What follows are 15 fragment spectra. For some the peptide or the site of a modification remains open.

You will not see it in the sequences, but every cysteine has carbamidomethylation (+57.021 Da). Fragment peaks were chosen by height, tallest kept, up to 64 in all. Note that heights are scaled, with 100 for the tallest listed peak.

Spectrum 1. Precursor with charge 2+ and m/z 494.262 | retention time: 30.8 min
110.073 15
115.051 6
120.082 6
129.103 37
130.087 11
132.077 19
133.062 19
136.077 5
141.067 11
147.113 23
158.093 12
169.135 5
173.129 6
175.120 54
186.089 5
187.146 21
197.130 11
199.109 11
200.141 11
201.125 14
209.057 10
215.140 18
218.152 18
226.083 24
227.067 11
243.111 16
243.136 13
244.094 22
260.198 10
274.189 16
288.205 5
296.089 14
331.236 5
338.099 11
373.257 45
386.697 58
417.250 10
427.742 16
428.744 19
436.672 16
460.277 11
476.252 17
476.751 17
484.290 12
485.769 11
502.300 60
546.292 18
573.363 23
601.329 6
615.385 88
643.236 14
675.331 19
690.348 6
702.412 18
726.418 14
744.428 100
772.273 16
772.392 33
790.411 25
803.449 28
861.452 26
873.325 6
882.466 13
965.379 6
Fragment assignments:
175.120	y1 +R
274.189	y2 +V
373.257	y3 +V
502.300	y4 +E
615.385	y5 +L
744.428	y6 +E
244.094	b2 +N[+0.9840]Q
158.093	y1-17
484.290	y4-18
726.418	y6-18
427.742	y7-18^2
226.083	b2-18
227.067	b2-17
Assignment: N[+0.9840]QELEVVR
Assignment confidence: 70%
Alternatives: NQ[+0.9840]ELEVVR 30%
Protein: Dynactin subunit 1 (DCTN1, Q14203)
Protein positions: 399-406

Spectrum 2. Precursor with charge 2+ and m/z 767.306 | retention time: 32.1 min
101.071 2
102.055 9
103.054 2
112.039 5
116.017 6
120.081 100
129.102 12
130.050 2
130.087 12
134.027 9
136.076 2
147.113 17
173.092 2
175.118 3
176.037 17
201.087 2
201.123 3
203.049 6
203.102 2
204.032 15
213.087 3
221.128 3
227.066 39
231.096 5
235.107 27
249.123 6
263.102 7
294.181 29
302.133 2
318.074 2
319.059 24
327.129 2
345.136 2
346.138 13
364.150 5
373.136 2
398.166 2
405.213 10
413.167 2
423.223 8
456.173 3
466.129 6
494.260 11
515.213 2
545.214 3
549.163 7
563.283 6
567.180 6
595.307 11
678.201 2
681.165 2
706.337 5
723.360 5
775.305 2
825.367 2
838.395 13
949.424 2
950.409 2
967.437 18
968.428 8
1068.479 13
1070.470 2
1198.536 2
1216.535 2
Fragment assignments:
147.113	y1 +K
294.181	y2 +F
423.223	y3 +E
494.260	y4 +A
595.307	y5 +T
723.360	y6 +Q
838.395	y7 +D
967.437	y8 +E
1068.479	y9 +T
567.180	b4
129.102	y1-18
130.087	y1-17
405.213	y3-18
706.337	y6-17
949.424	y8-18
950.409	y8-17
1198.536	y10-17
173.092	internal-TA
201.087	internal-AE
203.102	internal-TE-28
213.087	internal-TE-18
221.128	internal-FT-28
231.096	internal-TE
235.107	internal-DF-28
249.123	internal-FT
263.102	internal-DF
302.133	internal-TAE
346.138	internal-DFT-18
364.150	internal-DFT
373.136	internal-EDQ
101.071	imm(Q)
102.055	imm(E)
120.081	imm(F)
Assignment: [+43.0058]-CDFTEDQTAEFK
Assignment confidence: 90%
Alternatives: none found
Modifications: carbamylation on the N-terminus
Molecular formula: C64H92N16O26S
Matched intensity: 66%
Protein: Myosin light polypeptide 6 (MYL6, P60660)
Protein positions: 2-13

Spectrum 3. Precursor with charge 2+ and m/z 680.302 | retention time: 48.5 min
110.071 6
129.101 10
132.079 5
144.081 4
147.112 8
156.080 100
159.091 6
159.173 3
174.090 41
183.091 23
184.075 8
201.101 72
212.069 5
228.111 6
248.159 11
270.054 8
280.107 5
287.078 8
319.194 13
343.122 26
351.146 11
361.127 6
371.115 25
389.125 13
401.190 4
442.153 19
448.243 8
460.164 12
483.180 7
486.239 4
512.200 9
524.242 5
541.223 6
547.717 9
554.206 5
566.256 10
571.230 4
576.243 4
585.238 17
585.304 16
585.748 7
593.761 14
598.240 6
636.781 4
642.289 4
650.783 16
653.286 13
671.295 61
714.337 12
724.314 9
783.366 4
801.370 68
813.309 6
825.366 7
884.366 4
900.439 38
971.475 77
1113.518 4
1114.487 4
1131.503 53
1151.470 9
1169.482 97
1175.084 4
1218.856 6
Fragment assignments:
147.112	y1 +K
248.159	y2 +T
319.194	y3 +A
448.243	y4 +E
585.304	y5 +H
714.337	y6 +E
801.370	y7 +S
401.190	y7^2
900.439	y8 +V
971.475	y9 +A
486.239	y9^2
1131.503	y10 +C
566.256	y10^2
389.125	b2 +[+42.0106]-WC
460.164	b3 +A
129.101	y1-18
783.366	y7-18
1114.487	y10-17
371.115	b2-18
442.153	b3-18
541.223	b4-18
512.200	b8-18^2
547.717	b9-18^2
598.240	b10-18^2
201.101	a1
361.127	a2
671.295	p-18^2
483.180	internal-SEHE
110.071	imm(H)
159.091	imm(W)
Assignment: [+42.0106]-WCAVSEHEATK
Assignment confidence: 99%
Alternatives: none found
Modifications: acetylation on the N-terminus
Molecular formula: C58H86N16O20S
Matched intensity: 55%
Protein: Serotransferrin (TF, P02787)
Protein positions: 27-37

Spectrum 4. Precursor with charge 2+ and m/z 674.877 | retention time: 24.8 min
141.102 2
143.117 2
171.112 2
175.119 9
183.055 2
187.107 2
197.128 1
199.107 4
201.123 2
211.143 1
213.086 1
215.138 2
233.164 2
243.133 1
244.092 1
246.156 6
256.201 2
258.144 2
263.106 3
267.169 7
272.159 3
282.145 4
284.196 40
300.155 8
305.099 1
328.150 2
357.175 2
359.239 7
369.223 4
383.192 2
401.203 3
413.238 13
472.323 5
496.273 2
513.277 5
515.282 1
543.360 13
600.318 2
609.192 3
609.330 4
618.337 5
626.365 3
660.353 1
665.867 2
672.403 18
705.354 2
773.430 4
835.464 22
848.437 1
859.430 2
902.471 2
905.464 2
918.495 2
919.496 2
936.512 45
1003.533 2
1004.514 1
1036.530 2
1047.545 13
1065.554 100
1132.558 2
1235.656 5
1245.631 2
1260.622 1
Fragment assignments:
175.119	y1 +R
246.156	y2 +A
359.239	y3 +L
472.323	y4 +L
543.360	y5 +A
672.403	y6 +E
835.464	y7 +Y
936.512	y8 +T
1065.554	y9 +E
1235.656	y10 +K[+42.0106]
618.337	y10^2
284.196	b2 +LK[+42.0106]
413.238	b3 +E
918.495	y8-18
1047.545	y9-18
609.330	y10-18^2
267.169	b2-17
496.273	b4-18
256.201	a2
665.867	p-18^2
272.159	internal-K[+42.0106]E-28
282.145	internal-K[+42.0106]E-18
300.155	internal-K[+42.0106]E
383.192	internal-K[+42.0106]ET-18
401.203	internal-K[+42.0106]ET
143.117	imm(K(ac))
919.496	y8-18 M+1
Assignment: LK[+42.0106]ETYEALLAR
Assignment confidence: 65%
Alternatives: [+42.0106]-LKETYEALLAR 30%
Protein: Structural maintenance of chromosomes protein 2 (SMC2, O95347)
Protein positions: 492-502

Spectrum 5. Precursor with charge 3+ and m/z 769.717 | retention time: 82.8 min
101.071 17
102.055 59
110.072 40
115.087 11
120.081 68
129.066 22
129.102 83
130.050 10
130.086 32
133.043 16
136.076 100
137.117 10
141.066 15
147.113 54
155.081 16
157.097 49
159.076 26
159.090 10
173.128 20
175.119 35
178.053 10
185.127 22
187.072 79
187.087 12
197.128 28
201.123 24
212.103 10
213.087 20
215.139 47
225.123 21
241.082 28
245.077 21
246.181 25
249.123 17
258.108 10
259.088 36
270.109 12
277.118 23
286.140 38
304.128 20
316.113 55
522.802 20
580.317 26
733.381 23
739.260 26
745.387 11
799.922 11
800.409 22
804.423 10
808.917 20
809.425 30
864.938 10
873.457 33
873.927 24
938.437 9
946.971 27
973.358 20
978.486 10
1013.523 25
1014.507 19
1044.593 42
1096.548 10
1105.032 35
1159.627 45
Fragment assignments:
147.113	y1 +K
246.181	y2 +V
1044.593	y9
522.802	y9^2
1159.627	y10 +D
580.317	y10^2
808.917	y14^2
873.457	y15^2 +E
946.971	y16^2 +F
157.097	b2 +VG
286.140	b3 +E
130.086	y1-17
215.139	y4-17^2
799.922	y14-18^2
800.409	y14-17^2
864.938	y15-17^2
129.102	a2
316.113	internal-GEE
101.071	imm(Q)
102.055	imm(E)
120.081	imm(F)
133.043	imm(C(cam))
809.425	y14^2 M+1
Assignment: VGEEFEEQTVDGRPCKSLVK
Assignment confidence: 90%
Alternatives: none found
Modifications: only the fixed ones
Molecular formula: C98H159N27O35S
Matched intensity: 47%
Protein: Cellular retinoic acid-binding protein 2 (CRABP2, P29373)
Protein positions: 68-87

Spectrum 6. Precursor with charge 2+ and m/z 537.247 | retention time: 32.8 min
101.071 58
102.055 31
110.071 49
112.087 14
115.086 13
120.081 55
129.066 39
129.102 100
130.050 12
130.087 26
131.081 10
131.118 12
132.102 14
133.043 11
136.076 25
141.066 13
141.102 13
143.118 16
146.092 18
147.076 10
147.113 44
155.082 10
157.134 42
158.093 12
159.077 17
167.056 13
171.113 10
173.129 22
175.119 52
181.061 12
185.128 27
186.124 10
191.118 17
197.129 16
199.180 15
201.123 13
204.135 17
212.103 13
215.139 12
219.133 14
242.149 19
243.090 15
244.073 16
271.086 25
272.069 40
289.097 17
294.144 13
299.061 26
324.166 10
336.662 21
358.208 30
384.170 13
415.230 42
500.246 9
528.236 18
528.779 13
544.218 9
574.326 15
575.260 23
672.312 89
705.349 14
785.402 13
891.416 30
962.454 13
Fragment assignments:
147.113	y1 +K
204.135	y2 +G
358.208	y4 +PG
415.230	y5 +G
575.260	y6 +C
672.312	y7 +P
336.662	y7^2
785.402	y8 +L
289.097	b2 +QC
129.102	y1-18
130.087	y1-17
186.124	y2-18
271.086	b2-18
272.069	b2-17
384.170	b3-18
101.071	a1
528.236	p-18^2
212.103	internal-GPG
133.043	imm(C(cam))
Assignment: QCLPCGPGGK
Assignment confidence: 99%
Alternatives: none found
Modifications: only the fixed ones
Molecular formula: C43H72N14O14S2
Matched intensity: 42%
Protein: Vasopressin-neurophysin 2-copeptin (AVP, P01185)
Protein positions: 40-49

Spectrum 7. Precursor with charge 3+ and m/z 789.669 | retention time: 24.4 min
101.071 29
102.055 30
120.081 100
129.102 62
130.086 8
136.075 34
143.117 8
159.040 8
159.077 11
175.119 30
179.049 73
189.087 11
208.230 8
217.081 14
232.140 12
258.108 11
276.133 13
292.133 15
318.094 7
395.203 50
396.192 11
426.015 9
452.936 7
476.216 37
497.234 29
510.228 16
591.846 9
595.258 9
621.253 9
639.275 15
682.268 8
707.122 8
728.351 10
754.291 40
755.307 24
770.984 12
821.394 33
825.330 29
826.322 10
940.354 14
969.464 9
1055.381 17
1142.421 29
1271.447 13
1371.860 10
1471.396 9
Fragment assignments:
175.119	y1 +R
232.140	y2 +G
395.203	y3 +Y
510.228	y4 +D
639.275	y5 +E
754.291	y6 +D
825.330	y7 +A
940.354	y8 +D
1055.381	y9 +D
1142.421	y10 +S
1271.447	y11 +E
821.394	b7
621.253	y5-18
476.216	b8-17^2
189.087	internal-SQ[+0.9840]-28
217.081	internal-SQ[+0.9840]
258.108	internal-QE
276.133	internal-FQ
318.094	internal-SDD
101.071	imm(Q)
102.055	imm(E)
120.081	imm(F)
136.075	imm(Y)
Assignment: KVVDYSQ[+0.9840]FQESDDADEDYGR
Assignment confidence: 95%
Alternatives: KVVDYSQFQ[+0.9840]ESDDADEDYGR 5%
Modifications: deamidation on Q7
Molecular formula: C100H143N25O42
Matched intensity: 62%
Protein: Nuclear ubiquitous casein and cyclin-dependent kinase substrate 1 (NUCKS1, Q9H1E3)
Protein positions: 9-28

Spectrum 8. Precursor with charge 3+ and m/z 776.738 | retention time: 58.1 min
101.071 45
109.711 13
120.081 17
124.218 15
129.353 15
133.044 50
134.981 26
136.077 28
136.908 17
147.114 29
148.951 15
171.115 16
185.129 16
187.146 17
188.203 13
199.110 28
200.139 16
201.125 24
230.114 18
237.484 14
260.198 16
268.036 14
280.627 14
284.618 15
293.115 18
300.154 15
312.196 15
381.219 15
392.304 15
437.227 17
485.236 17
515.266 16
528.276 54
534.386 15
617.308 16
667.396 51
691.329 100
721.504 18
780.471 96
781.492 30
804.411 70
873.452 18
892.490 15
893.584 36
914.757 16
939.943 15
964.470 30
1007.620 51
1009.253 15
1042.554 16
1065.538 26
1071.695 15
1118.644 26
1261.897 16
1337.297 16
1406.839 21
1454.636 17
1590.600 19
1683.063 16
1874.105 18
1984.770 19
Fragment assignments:
147.114	y1 +K
260.198	y2 +L
187.146	y3^2 +L
667.396	y5 +FM[+15.9949]
780.471	y6 +L
1065.538	y17^2
199.110	b2 +TP
300.154	b3 +T
528.276	b5 +VE
691.329	b6 +Y
804.411	b7 +I
1118.644	y9-17
381.219	b4-18
171.115	a2
201.125	internal-TV
230.114	internal-TQ
293.115	internal-EY
101.071	imm(Q)
120.081	imm(F)
133.044	imm(C(cam))
136.077	imm(Y)
Assignment: TPTVEYICTQQNILFM[+15.9949]LLK
Assignment confidence: 99%
Alternatives: none found
Modifications: oxidation on M16
Molecular formula: C105H170N24O31S2
Matched intensity: 51%
Protein: Calcium-binding protein 39 (CAB39, Q9Y376)
Protein positions: 114-132

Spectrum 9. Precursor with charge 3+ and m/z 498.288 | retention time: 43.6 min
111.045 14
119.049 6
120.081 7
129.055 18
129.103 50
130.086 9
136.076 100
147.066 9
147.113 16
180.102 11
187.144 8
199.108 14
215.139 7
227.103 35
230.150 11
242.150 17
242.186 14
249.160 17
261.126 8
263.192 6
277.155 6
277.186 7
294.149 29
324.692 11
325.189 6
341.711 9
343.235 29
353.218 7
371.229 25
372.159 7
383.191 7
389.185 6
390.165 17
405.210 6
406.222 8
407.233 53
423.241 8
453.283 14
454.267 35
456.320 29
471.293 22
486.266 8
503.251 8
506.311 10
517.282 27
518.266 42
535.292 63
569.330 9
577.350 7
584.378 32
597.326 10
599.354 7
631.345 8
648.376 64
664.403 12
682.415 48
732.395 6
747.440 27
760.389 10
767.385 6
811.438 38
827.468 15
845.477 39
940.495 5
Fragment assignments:
147.113	y1 +K
294.149	y2 +M[+15.9949]
407.233	y3 +L
535.292	y4 +Q
648.376	y5 +L
324.692	y5^2
811.438	y6 +Y
406.222	y6^2
242.186	b2 +LK
456.320	b4 +LT
682.415	b6 +PE
341.711	b6^2
845.477	b7 +Y
423.241	b7^2
129.103	y1-18
130.086	y1-17
230.150	y2-64
343.235	y3-64
471.293	y4-64
517.282	y4-18
518.266	y4-17
584.378	y5-64
631.345	y5-17
747.440	y6-64
664.403	b6-18
827.468	b7-18
187.144	internal-LT-28
199.108	internal-TP
215.139	internal-LT
227.103	internal-PE
242.150	internal-LQ
249.160	internal-YL-28
261.126	internal-LM[+15.9949]
277.155	internal-YL
372.159	internal-PEY-18
389.185	internal-QLM[+15.9949]
390.165	internal-PEY
405.210	internal-YLQ
503.251	internal-PEYL
136.076	imm(Y)
Assignment: LKLTPEYLQLM[+15.9949]K
Assignment confidence: 99%
Alternatives: none found
Modifications: oxidation on M11
Molecular formula: C69H117N15O19S
Matched intensity: 80%
Protein: Erlin-2 (ERLIN2, O94905)
Protein positions: 274-285
Probable co-eluting peptide: RISEIEDAAFLAR [z=3] - b4 486.266, y4 506.311, y5 577.350, b5 599.354

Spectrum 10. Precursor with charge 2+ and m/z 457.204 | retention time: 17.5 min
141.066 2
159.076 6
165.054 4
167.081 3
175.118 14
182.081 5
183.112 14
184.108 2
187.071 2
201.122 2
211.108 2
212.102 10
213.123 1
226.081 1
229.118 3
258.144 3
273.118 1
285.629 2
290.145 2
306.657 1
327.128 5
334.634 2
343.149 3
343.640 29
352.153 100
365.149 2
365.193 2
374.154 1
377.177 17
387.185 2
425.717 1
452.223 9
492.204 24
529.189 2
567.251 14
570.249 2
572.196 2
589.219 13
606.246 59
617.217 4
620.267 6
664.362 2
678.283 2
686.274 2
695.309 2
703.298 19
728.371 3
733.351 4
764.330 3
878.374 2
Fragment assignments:
175.118	y1 +R
290.145	y2 +D
377.177	y3 +S
492.204	y4 +D
606.246	y5 +N
703.298	y6 +P
352.153	y6^2
211.108	b2 +[-17.0265]-QV
273.118	y2-17
589.219	y5-17
686.274	y6-17
343.149	y6-18^2
343.640	y6-17^2
183.112	a2
184.108	internal-PN-28
212.102	internal-PN
327.128	internal-PND
529.189	internal-PNDSD
Assignment: [-17.0265]-QVPNDSDR
Assignment confidence: 99%
Alternatives: none found
Modifications: cyclisation to pyroglutamate on the N-terminus
Molecular formula: C36H56N12O16
Matched intensity: 76%
Protein: LYR motif-containing protein 2 (LYRM2, Q9NU23)
Protein positions: 35-42

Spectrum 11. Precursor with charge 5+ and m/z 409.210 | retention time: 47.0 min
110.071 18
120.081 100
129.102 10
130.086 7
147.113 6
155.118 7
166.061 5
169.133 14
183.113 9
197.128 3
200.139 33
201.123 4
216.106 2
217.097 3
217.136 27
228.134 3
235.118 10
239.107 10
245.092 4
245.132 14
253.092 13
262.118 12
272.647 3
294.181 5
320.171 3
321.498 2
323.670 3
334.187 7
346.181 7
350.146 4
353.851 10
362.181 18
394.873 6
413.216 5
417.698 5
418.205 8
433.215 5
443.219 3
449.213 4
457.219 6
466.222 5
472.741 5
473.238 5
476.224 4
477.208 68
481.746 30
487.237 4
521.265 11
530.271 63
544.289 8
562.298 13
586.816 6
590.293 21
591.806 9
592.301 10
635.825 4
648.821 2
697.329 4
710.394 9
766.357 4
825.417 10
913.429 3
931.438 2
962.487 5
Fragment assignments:
147.113	y1 +K
294.181	y2 +F
710.394	y5 +RPY
825.417	y6 +D
413.216	y6^2
962.487	y7 +H
481.746	y7^2
321.498	y7^3
530.271	y8^2 +P
353.851	y8^3
586.816	y9^2 +L
129.102	y1-18
130.086	y1-17
472.741	y7-18^2
473.238	y7-17^2
521.265	y8-18^2
362.181	b3-18
477.208	b4-18
239.107	b4-18^2
590.293	b5-18
200.139	internal-NL-28
228.134	internal-NL
235.118	internal-PH
253.092	internal-HD
262.118	internal-FN
350.146	internal-PHD
110.071	imm(H)
120.081	imm(F)
Assignment: ELHDLFNLPHDRPYFK with an M+1 precursor
Assignment confidence: 80%
Alternatives: ELHDLFN[+0.9840]LPHDRPYFK 10%
Protein: Ufm1-specific protease 2 (UFSP2, Q9NUQ7)
Protein positions: 229-244

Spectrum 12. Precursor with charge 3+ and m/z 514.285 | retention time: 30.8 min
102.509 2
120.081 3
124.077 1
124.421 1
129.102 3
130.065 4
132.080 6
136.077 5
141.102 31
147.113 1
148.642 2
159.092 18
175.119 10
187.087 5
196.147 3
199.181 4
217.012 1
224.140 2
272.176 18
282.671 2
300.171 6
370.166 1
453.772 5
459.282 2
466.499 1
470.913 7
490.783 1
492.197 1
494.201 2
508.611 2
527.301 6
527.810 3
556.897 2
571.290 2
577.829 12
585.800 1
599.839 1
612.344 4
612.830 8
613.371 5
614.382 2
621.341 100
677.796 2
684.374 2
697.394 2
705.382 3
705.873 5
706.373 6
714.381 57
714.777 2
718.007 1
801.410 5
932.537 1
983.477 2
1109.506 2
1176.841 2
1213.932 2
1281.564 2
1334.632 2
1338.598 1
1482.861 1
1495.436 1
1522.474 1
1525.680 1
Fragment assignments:
175.119	y1 +R
613.371	y5
453.772	y7^2 +HR
527.301	y8^2 +F
577.829	y9^2 +T
621.341	y10^2 +S
714.381	y11^2 +W
300.171	b2 +LW
612.830	y10-17^2
705.382	y11-18^2
705.873	y11-17^2
272.176	a2
508.611	p-17^3
120.081	imm(F)
159.092	imm(W)
706.373	y11-17^2 M+1
Assignment: LWSTFHRPELVR
Assignment confidence: 99%
Alternatives: none found
Modifications: none
Molecular formula: C72H109N21O17
Matched intensity: 65%
Protein: Aldo-keto reductase family 1 member C3 (AKR1C3, P42330)
Protein positions: 85-96

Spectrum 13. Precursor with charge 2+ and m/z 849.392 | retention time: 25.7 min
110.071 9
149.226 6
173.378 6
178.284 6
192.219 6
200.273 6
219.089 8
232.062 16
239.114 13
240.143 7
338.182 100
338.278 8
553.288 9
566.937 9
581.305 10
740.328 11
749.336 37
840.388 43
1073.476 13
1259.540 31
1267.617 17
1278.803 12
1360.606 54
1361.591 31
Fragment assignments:
581.305	y4
1073.476	y8
1259.540	y10 +GQ[+0.9840]
749.336	y12^2 +HT
338.182	b3 +VTH
1360.606	b12
740.328	y12-18^2
840.388	p-18^2
239.114	internal-TH
110.071	imm(H)
Assignment: VTHTGQ[+0.9840]VYDDKDYR
Assignment confidence: 90%
Alternatives: none found
Modifications: deamidation on Q6
Molecular formula: C73H108N20O27
Matched intensity: 69%
Protein: NADH dehydrogenase [ubiquinone] iron-sulfur protein 6, mitochondrial (NDUFS6, O75380)
Protein positions: 39-52

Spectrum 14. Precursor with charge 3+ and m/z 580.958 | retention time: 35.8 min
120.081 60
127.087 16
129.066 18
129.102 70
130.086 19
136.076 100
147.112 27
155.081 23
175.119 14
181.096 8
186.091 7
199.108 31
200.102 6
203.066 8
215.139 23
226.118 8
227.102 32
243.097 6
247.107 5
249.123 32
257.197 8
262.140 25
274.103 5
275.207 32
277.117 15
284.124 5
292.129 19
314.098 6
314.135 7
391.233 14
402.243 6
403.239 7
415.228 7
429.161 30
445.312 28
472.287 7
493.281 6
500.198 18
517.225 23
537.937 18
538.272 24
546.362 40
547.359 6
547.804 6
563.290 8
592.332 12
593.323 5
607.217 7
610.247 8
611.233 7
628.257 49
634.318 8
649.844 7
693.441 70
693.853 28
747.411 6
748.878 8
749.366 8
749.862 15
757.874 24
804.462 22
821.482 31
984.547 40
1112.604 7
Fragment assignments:
147.112	y1 +K
275.207	y2 +K
445.312	y4 +GI
546.362	y5 +T
821.482	y7 +QF
984.547	y8 +Y
1112.604	y9 +Q
592.332	y10^2 +A
649.844	y11^2 +D
757.874	y13^2 +ES
537.937	y14^3 +P
129.066	b2 +AG
226.118	b3 +P
628.257	b7
129.102	y1-18
130.086	y1-17
257.197	y2-18
804.462	y7-17
402.243	y7-18^2
547.804	y9-18^2
748.878	y13-18^2
749.366	y13-17^2
610.247	b7-18
127.087	internal-GP-28
155.081	internal-GP
199.108	internal-PE-28
200.102	internal-AQ
203.066	internal-SD
227.102	internal-PE
249.123	internal-FT
274.103	internal-SDA
284.124	internal-GPE
292.129	internal-QY
314.135	internal-PES
429.161	internal-PESD
500.198	internal-PESDA
120.081	imm(F)
136.076	imm(Y)
538.272	y14^3 M+1
749.862	y13-17^2 M+1
Assignment: AGPESDAQYQFTGIKK with an M+1 precursor
Assignment confidence: 90%
Alternatives: none found
Modifications: none
Molecular formula: C77H118N20O26
Matched intensity: 74%
Protein: ATP synthase F(0) complex subunit k, mitochondrial (ATP5MK, Q96IX5)
Protein positions: 2-17

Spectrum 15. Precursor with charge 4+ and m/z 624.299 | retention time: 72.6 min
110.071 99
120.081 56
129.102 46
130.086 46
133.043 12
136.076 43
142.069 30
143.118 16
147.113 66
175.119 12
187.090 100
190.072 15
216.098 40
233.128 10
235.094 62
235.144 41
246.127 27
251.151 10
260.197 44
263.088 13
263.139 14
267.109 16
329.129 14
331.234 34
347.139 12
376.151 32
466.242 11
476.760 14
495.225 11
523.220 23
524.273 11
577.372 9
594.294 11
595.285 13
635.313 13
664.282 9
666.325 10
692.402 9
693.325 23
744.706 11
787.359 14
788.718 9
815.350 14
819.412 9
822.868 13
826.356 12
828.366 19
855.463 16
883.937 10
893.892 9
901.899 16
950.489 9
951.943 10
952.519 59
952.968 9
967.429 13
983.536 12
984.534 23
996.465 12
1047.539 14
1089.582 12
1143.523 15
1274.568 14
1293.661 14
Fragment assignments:
147.113	y1 +K
260.197	y2 +L
331.234	y3 +A
577.372	y5 +FV
692.402	y6 +D
855.463	y7 +Y
952.519	y8 +P
476.760	y8^2
1089.582	y9 +H
1293.661	y11 +GF
819.412	y14^2 +ACI
883.937	y15^2 +E
635.313	y16^3 +H
744.706	y19^3 +SQI
263.088	b2 +MM
901.899	b15^2
129.102	y1-18
130.086	y1-17
235.094	a2
216.098	internal-SQ
251.151	internal-IH
267.109	internal-HE
329.129	internal-MSQ-18
347.139	internal-MSQ
376.151	internal-PYD
466.242	internal-SQIH
523.220	internal-PYDF
693.325	internal-PYDFVA
110.071	imm(H)
120.081	imm(F)
133.043	imm(C(cam))
136.076	imm(Y)
Assignment: MMSQIHEACIGFHPYDFVALK
Assignment confidence: 99%
Alternatives: none found
Modifications: only the fixed ones
Molecular formula: C113H168N28O30S3
Matched intensity: 62%
Protein: Islet cell autoantigen 1-like protein (ICA1L, Q8NDH6)
Protein positions: 241-261

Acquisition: The biological source of the sample is Homo sapiens. Proteolysis: trypsin. Fragmentation = HCD.